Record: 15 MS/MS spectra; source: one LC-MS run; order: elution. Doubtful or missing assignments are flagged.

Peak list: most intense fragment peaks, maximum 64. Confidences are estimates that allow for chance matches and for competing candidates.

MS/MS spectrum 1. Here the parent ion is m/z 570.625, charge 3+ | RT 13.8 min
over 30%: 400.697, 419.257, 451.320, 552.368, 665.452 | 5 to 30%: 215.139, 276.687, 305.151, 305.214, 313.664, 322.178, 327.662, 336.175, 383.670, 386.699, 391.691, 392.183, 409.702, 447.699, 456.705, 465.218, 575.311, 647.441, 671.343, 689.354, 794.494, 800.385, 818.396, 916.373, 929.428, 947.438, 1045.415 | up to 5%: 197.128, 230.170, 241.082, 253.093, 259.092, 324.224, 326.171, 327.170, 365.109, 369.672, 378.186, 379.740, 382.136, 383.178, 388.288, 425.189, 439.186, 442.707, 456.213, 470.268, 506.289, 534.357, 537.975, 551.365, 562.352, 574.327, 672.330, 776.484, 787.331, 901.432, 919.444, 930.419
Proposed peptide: [+304.2071]-NSS[+79.9663]NEELTK[+304.2071]
ID confidence: very likely, 90%
Alternative assignments: n/a
Annotation: 197.13 int. LT-H2O | 215.14 int. LT | 241.08 int. EE-H2O | 259.09 int. EE | 276.69 y2^2+ | 305.21 tag ion | 324.22 y3-H2O^2+ | 419.26 b1 | 451.32 y1 | 506.29 b2 | 534.36 y2-H2O | 552.37 y2 | 575.31 b3-H3PO4 | 647.44 y3-H2O | 665.45 y3 | 689.35 b4-H3PO4 | 776.48 y4-H2O | 787.33 b4 | 794.49 y4 | 818.40 b5-H3PO4 | 916.37 b5 | 947.44 b6-H3PO4 | 1045.42 b6

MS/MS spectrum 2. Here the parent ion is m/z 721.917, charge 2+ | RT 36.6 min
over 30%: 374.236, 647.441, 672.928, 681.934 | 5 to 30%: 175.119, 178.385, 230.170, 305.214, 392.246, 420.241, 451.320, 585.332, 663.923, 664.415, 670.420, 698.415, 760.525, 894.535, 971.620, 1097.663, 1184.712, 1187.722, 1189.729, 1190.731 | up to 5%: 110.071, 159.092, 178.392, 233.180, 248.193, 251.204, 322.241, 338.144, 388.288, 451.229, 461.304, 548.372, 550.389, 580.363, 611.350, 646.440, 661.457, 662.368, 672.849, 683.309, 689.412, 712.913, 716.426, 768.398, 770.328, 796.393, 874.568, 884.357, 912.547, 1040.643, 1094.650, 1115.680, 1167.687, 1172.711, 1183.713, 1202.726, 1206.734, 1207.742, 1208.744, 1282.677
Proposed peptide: [+304.2071]-S[+79.9663]PNLPVK[+304.2071]
ID confidence: near certain, 98%
Alternative assignments: n/a
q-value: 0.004
Annotation: 305.21 tag ion | 451.32 y1 | 550.39 y2 | 585.33 b3-H3PO4 | 647.44 y3 | 672.93 p-H3PO4^2+ | 683.31 b3 | 698.42 b4-H3PO4 | 712.91 p-H2O^2+ | 760.53 y4 | 768.40 a4 | 796.39 b4 | 874.57 y5 | 894.54 b6-H3PO4 | 971.62 y6

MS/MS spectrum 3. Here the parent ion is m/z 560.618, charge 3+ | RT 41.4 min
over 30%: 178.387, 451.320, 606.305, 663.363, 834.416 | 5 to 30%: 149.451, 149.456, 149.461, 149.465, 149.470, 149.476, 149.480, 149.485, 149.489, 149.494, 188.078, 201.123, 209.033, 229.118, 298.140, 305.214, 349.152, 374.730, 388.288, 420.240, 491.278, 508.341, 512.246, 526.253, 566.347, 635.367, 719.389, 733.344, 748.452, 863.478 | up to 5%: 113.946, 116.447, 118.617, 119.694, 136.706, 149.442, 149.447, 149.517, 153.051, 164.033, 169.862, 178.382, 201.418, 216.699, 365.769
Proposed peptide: [+304.2071]-DADLDLS[+79.9663]DK[+304.2071]
ID confidence: near certain, 99%
Alternative assignments: n/a
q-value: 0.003
Annotation: 201.12 int. DL-CO | 229.12 int. DL | 305.21 tag ion | 374.73 y4-H3PO4^2+ | 420.24 b1 | 451.32 y1 | 491.28 b2 | 566.35 y2 | 606.31 b3 | 635.37 y3-H3PO4 | 719.39 b4 | 733.34 y3 | 748.45 y4-H3PO4 | 834.42 b5 | 863.48 y5-H3PO4

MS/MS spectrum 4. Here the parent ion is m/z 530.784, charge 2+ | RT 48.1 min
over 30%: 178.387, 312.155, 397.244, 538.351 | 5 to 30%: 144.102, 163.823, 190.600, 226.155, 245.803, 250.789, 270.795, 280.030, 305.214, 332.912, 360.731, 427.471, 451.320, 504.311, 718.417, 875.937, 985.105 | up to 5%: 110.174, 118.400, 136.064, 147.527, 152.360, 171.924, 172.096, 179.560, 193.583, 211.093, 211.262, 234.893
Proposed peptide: unknown

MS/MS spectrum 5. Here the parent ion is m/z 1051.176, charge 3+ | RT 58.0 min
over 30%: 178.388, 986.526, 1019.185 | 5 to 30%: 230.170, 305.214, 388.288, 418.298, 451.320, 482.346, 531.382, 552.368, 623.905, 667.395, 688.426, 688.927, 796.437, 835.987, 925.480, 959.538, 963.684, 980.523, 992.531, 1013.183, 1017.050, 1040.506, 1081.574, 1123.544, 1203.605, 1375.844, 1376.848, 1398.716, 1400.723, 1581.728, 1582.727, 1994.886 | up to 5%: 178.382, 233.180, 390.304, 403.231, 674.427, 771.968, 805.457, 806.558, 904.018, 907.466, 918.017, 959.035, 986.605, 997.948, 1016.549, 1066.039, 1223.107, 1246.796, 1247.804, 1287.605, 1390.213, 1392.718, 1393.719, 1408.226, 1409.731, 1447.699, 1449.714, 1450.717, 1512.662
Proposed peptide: unidentified

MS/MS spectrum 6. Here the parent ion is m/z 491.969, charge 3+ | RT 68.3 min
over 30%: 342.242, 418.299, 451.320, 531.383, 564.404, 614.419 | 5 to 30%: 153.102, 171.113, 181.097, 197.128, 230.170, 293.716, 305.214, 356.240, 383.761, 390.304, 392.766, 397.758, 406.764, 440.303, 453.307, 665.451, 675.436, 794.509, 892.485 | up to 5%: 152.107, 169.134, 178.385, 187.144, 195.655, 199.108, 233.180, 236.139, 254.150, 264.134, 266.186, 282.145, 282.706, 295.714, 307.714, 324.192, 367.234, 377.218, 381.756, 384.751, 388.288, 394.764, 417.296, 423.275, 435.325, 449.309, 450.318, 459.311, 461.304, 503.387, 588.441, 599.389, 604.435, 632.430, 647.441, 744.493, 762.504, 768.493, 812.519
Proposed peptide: [+304.2071]-LLT[+79.9663]PTLK[+304.2071]
ID confidence: likely, 80%
Alternative assignments: [+304.2071]-ILT[+79.9663]PTLK[+304.2071] [long shot, 15%]
Annotation under the best match: 171.11 int. PT-CO | 181.10 int. PT-H2O | 199.11 int. PT | 282.71 y2^2+ | 305.21 tag ion | 381.76 y4^2+ | 390.30 a1 | 418.30 b1 | 423.28 y5-H3PO4^2+ | 451.32 y1 | 459.31 p-H3PO4^3+ | 503.39 a2 | 531.38 b2 | 564.40 y2 | 614.42 b3-H3PO4 | 647.44 y3-H2O | 665.45 y3 | 744.49 y4-H2O | 762.50 y4 | 812.52 b5-H3PO4 | 892.49 b5-H2O

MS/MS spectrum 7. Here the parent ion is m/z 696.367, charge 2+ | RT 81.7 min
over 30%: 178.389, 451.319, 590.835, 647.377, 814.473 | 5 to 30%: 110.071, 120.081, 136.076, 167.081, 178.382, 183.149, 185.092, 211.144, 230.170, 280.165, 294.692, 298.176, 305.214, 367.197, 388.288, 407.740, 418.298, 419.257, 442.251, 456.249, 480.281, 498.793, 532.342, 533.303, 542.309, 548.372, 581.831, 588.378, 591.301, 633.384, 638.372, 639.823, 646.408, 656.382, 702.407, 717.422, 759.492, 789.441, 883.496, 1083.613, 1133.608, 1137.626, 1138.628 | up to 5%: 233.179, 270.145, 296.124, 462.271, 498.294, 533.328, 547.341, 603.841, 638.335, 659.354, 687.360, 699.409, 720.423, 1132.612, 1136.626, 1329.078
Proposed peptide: unidentified

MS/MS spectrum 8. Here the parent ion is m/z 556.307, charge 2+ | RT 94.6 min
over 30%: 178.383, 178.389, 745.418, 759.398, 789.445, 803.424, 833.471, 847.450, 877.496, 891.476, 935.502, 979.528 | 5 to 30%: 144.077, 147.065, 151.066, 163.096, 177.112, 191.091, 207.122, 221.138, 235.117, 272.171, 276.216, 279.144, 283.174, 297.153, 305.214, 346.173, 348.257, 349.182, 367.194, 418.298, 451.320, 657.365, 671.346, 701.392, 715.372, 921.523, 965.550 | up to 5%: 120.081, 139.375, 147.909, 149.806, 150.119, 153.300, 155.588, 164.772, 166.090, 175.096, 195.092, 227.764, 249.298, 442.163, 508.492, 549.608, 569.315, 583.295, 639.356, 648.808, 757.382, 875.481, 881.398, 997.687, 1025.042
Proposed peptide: no confident match

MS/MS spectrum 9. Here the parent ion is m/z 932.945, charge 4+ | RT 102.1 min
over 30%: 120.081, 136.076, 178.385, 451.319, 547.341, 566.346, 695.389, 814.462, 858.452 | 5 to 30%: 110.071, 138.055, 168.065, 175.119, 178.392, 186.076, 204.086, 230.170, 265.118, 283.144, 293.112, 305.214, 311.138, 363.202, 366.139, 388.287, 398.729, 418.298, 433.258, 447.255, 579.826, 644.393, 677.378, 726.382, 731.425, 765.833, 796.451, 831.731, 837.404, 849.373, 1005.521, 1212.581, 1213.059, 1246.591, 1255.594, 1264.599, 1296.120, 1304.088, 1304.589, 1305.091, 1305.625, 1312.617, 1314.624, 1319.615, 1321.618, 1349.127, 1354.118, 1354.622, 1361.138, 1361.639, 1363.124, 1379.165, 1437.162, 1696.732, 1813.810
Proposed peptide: [+304.2071]-LEPST[+79.9663]PPPAYEISFAHADDDSVFYEDK[+304.2071]
ID confidence: likely, 80%
Alternative assignments: anything else [long shot, 20%]
Annotation: 110.07 Imm-H | 120.08 Imm-F | 136.08 Imm-Y | 265.12 int. YE-CO | 283.14 int. FY-CO | 293.11 int. YE | 305.21 tag ion | 311.14 int. FY | 363.20 int. PPPA | 418.30 b1 | 451.32 y1 | 547.34 b2 | 566.35 y2 | 644.39 b3 | 677.38 y3-H2O | 695.39 y3 | 731.43 b4 | 814.46 b5-H3PO4 | 858.45 y4 | 1005.52 y5 | 1304.09 b21-H2O^2+ | 1304.59 b21-H2O^2+ iso1 | 1305.09 b21-H2O^2+ iso2

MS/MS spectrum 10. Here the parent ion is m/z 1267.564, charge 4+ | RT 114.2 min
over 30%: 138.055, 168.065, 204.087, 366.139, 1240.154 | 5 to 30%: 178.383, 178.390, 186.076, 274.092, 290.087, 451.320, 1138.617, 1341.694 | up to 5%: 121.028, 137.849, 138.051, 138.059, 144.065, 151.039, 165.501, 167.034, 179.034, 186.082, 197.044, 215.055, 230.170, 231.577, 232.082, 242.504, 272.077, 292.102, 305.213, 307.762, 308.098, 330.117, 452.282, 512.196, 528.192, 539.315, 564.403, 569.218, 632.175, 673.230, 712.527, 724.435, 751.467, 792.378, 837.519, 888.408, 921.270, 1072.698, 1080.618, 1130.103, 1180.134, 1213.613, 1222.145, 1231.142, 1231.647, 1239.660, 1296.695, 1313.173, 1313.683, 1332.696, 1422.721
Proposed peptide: unassigned

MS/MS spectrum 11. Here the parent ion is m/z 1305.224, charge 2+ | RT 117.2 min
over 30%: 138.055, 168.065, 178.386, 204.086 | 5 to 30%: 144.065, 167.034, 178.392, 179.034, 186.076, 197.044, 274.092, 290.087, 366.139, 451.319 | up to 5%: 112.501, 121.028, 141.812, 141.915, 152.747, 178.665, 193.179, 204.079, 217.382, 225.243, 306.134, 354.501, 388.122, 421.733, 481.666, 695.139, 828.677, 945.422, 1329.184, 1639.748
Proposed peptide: no peptide assigned

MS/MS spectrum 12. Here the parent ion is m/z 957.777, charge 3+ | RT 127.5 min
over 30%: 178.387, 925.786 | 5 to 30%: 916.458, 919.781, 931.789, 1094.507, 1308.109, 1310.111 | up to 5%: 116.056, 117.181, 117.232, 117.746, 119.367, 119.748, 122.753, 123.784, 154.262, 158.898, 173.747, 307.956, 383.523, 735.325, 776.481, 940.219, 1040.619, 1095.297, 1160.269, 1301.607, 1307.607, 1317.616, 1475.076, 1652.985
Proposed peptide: no confident match

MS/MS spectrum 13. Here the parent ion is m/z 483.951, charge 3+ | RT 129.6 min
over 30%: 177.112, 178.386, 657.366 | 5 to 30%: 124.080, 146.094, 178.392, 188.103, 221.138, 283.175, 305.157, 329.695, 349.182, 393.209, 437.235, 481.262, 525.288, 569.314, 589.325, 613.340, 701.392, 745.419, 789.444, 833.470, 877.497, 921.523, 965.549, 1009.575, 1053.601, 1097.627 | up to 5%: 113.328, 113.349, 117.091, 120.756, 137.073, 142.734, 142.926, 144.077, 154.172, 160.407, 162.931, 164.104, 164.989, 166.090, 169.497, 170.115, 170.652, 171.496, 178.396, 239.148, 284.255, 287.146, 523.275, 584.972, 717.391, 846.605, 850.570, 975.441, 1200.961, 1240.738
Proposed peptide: no peptide assigned

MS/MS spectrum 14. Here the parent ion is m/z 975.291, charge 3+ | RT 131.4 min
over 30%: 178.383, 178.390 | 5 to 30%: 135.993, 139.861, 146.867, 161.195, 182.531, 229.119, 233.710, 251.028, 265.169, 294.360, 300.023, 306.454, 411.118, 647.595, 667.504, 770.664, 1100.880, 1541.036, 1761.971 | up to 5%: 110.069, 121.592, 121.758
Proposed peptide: unassigned

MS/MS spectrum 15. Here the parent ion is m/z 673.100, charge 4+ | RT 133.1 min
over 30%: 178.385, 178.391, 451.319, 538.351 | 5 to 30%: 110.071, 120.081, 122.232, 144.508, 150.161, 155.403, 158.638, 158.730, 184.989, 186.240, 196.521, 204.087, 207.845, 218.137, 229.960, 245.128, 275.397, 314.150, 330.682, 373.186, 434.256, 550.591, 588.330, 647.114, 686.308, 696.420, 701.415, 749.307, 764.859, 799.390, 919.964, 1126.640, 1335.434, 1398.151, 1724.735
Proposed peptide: [+304.2071]-S[+79.9663]VDIFGSTPFQPFSVSASK[+304.2071]
ID confidence: very likely, 90%
Alternative assignments: n/a
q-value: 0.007
Annotation: 120.08 Imm-F | 373.19 int. PFQ | 451.32 y1 | 538.35 y2 | 588.33 b3-H3PO4 | 686.31 b3 | 696.42 y4 | 799.39 b4 | 1126.64 y8

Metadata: The sample was sourced from Mus musculus. Urea lysis, reduction/alkylation, Lys-C/trypsin digestion, TMT16plex (heart, kidney) or TMT11plex (liver) labelling with pooled reference channel, Fe-NTA phosphopeptide enrichment; nanoLC on Orbitrap Eclipse/Lumos, SPS-MS3, FAIMS. Recorded for this sample: strain: Collaborative Cross strains (mixed in multiplex); material: kidney; treatment: fasted 6 hours; extract: Fe-NTA phosphopeptide enrichment; multiplexed samples: male and female mice of 58 Collaborative Cross strains plus pooled reference. Digestion enzyme: trypsin. Peptides were fragmented with HCD.